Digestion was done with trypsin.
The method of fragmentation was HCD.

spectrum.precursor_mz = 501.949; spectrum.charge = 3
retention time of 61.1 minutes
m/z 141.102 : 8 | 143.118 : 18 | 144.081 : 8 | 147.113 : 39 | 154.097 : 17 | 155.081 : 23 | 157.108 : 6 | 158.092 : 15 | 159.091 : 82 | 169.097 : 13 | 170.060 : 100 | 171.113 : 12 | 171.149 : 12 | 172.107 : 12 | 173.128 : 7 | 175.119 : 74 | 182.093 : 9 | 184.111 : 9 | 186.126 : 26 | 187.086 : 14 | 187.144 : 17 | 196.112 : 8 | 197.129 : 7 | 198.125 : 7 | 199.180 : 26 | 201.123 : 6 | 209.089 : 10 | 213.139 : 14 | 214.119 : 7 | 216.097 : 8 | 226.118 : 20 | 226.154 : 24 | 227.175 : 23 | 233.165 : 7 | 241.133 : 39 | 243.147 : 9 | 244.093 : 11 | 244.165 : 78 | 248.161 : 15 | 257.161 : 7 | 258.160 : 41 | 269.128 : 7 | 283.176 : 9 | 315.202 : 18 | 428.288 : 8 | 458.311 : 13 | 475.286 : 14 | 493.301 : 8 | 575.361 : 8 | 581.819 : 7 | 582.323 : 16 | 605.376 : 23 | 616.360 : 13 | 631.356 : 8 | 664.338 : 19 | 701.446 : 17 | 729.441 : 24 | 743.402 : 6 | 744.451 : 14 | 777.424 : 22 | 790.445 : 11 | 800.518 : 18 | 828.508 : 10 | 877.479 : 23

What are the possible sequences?
1. WVVNKSSQFLAPK (confident)

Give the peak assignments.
[(147.113, "y1"), (244.165, "y2"), (315.202, "y3"), (428.288, "y4"), (575.361, "y5"), (790.445, "y7"), (877.479, "y8"), (226.154, "y2-H2O"), (258.160, "a2"), (159.091, "W immonium")]
Further peaks fit a co-eluting peptide: AGLRFALVR (2+, m/z 501.81): y1 175.119, y4 458.311, y5 605.376, b6 616.360, b7 729.441, b8 828.508